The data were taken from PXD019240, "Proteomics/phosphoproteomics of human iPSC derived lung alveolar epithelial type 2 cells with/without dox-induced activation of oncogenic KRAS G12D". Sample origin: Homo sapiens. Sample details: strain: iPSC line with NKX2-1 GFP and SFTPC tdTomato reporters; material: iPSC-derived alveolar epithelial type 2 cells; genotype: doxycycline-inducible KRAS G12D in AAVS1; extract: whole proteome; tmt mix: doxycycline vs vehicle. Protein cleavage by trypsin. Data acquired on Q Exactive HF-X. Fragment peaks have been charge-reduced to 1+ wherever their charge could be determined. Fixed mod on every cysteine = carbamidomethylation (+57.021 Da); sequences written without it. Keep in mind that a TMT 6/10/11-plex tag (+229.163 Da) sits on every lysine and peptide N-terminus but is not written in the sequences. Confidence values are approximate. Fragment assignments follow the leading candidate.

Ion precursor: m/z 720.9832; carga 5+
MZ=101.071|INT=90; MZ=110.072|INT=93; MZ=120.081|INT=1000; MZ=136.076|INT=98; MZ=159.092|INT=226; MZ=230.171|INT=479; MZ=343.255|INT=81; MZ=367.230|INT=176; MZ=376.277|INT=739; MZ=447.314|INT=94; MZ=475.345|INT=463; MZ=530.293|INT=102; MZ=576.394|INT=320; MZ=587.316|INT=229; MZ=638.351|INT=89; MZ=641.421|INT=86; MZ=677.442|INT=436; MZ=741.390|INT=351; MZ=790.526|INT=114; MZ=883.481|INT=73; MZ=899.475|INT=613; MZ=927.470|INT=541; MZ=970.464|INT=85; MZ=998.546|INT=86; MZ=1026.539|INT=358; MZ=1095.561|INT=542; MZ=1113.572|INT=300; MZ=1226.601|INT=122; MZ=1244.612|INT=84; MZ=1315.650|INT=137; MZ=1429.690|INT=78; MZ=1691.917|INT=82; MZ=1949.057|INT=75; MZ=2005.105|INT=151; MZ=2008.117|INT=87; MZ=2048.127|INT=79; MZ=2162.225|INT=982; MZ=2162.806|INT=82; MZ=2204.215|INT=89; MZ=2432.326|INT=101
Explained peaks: 376.277 = y(1); 475.345 = y(2); 576.394 = y(3); 677.442 = y(4); 790.526 = y(5); 367.230 = b(1); 530.293 = b(2); 587.316 = b(3); 741.390 = b(5); 927.470 = b(6); 1026.539 = b(7); 1113.572 = b(8); 1244.612 = b(9); 1315.650 = b(10); 1429.690 = b(11); 1095.561 = b(8)-H2O; 1226.601 = b(9)-H2O; 899.475 = a(6); 998.546 = a(7); 101.071 = imm. Q; 110.072 = imm. H; 120.081 = imm. F; 136.076 = imm. Y; 159.092 = imm. W; 230.171 = intact tag
First choice: HYGPGWVSMANAGKDTNGSQFFITTVK
Assignment confidence: 0.99
Alternatives: none found
Modified residues: only the fixed ones | Chemical formula: C155[13C]12H253N38[15N]3O45S | Order taken from the database: P4-G5, A12-F22